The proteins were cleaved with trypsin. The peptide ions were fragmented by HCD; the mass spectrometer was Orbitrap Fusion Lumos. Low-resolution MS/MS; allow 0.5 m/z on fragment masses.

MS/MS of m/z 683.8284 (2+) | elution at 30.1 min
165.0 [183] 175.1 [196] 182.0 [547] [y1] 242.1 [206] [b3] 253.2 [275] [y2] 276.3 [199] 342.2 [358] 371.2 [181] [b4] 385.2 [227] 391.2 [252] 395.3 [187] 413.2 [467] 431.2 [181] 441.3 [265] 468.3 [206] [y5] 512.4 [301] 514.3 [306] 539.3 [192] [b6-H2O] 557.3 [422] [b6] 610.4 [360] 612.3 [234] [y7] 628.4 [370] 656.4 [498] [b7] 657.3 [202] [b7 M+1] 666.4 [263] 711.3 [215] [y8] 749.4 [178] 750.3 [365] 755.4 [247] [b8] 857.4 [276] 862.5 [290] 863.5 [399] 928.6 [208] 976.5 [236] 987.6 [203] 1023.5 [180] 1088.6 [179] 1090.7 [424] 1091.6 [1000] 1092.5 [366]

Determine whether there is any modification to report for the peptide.
The answer is no.

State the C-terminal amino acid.
Tyrosine (Y)

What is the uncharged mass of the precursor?
1365.642 Da. Working: subtract the proton mass 1.00728 from the m/z, then multiply by 2.

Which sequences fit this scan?
AAVEEGVVSGGGTAY [99%]